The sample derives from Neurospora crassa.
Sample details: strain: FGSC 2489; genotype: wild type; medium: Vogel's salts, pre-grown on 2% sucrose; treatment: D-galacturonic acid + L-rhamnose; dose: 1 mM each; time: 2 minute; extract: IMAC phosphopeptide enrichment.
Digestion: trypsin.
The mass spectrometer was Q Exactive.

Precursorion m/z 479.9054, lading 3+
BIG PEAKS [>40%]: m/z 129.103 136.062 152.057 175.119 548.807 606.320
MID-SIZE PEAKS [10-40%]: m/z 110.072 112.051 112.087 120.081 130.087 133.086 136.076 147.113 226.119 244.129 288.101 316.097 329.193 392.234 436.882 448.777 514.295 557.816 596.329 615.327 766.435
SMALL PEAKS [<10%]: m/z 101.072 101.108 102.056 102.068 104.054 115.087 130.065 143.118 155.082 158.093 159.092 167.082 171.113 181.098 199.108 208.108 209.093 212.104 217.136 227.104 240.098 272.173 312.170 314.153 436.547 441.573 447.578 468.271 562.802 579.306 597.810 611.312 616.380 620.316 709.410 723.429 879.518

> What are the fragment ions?
606.320 -> y11-H3PO4++ | 548.807 -> y10-H3PO4++ | 175.119 -> y1 | 329.193 -> y3 | 514.295 -> y9++ | 766.435 -> y7-NH3 | 448.777 -> y8++ | 392.234 -> y7++ | 112.087 -> immonium R-NH3 | 244.129 -> b2 | 596.329 -> y5-NH3 | 226.119 -> b2-H2O | 104.054 -> immonium M | 158.093 -> y1-NH3 | 879.518 -> y8-NH3 | 468.271 -> y4-NH3 | 227.104 -> b2-NH3 | 312.170 -> y3-NH3 | 101.072 -> immonium Q | 101.108 -> a1 | 709.410 -> y6-NH3

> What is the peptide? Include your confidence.
KDS(+79.97)MLGLQRPGR (confidence 99%)

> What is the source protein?
CRIB domain-containing protein (NCU00142, Q7RWV1), residues 800 to 811.

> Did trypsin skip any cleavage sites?
Cleavage did not occur after K1; the total is 1.

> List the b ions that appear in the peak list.
b2.

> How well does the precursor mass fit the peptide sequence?
-1.1 ppm, based on a calculated m/z of 479.9059.